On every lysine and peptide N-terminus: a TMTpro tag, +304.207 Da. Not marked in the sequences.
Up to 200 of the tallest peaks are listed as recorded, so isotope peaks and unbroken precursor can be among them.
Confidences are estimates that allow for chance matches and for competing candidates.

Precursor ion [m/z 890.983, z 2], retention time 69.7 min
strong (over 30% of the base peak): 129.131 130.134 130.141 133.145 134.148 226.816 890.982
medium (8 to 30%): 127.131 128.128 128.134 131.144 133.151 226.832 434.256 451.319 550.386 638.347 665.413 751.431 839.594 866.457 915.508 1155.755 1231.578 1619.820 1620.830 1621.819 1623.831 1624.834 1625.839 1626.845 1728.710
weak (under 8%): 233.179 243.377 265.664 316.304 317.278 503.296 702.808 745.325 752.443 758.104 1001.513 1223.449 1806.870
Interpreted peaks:
mz,ion
451.32,y1 +K
550.39,y2 +V
665.41,y3 +N(deam)
752.44,y4 +S
915.51,y5 +Y
434.26,b1 +E
638.35,b3 +GF
751.43,b4 +I
866.46,b5 +D
1231.58,b8 +YSN(deam)
890.98,precursor(2+)
127.13,reporter ion
128.13,reporter ion
128.13,reporter ion
129.13,reporter ion
130.13,reporter ion
130.14,reporter ion
131.14,reporter ion
133.15,reporter ion
133.15,reporter ion
134.15,reporter ion
Leading candidate: EGFIDYSN(deam)VK
Confidence: 99%
Modified residues: deamidation on N8
Formula: C69[13C]14H127N13[15N]4O25
Protein: Large ribosomal subunit protein uL24 (rplX, Q6MPB7)
Protein's organism: Bdellovibrio bacteriovorus
Precursor neutral mass: 1779.951 Da
Residues whose order the peaks leave open: G2-F3

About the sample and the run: Digestion of the proteins employed trypsin. Source instrument: Orbitrap Fusion Lumos.